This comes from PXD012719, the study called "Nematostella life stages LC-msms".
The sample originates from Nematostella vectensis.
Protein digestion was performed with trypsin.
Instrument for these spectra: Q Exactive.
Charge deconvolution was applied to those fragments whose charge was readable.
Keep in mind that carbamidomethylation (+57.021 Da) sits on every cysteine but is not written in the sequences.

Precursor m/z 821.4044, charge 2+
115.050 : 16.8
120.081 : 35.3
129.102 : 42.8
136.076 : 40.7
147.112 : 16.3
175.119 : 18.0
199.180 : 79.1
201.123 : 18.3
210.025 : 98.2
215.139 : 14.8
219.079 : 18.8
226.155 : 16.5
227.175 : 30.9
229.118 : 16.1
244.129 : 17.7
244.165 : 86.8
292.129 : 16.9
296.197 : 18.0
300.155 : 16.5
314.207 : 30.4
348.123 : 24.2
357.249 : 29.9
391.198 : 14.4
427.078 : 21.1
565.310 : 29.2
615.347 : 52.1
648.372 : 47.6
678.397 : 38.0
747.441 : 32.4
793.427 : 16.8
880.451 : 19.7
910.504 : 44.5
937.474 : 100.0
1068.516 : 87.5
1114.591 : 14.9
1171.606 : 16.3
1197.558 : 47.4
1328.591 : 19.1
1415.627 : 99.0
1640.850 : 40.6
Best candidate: IISMEMGSDIGSVFR
How sure: 99%
Modified residues: none; Formula: C70H116N18O23S2; Intensity explained: 54%; Order taken from the database: G11-F14
Annotation:
115.050 : 16.8 = n/a
120.081 : 35.3 = immonium F
129.102 : 42.8 = n/a
136.076 : 40.7 = n/a
147.112 : 16.3 = n/a
175.119 : 18.0 = y1
199.180 : 79.1 = a2
201.123 : 18.3 = IS internal
210.025 : 98.2 = n/a
215.139 : 14.8 = n/a
219.079 : 18.8 = SM internal
226.155 : 16.5 = n/a
227.175 : 30.9 = b2
229.118 : 16.1 = DI internal
244.129 : 17.7 = GSV internal
244.165 : 86.8 = n/a
292.129 : 16.9 = n/a
296.197 : 18.0 = b3-18
300.155 : 16.5 = n/a
314.207 : 30.4 = b3
348.123 : 24.2 = SME internal
357.249 : 29.9 = n/a
391.198 : 14.4 = GSVF internal
427.078 : 21.1 = n/a
565.310 : 29.2 = y5
615.347 : 52.1 = n/a
648.372 : 47.6 = n/a
678.397 : 38.0 = y6
747.441 : 32.4 = n/a
793.427 : 16.8 = y7
880.451 : 19.7 = y8
910.504 : 44.5 = n/a
937.474 : 100.0 = y9
1068.516 : 87.5 = y10
1114.591 : 14.9 = n/a
1171.606 : 16.3 = n/a
1197.558 : 47.4 = y11
1328.591 : 19.1 = y12
1415.627 : 99.0 = y13
1640.850 : 40.6 = n/a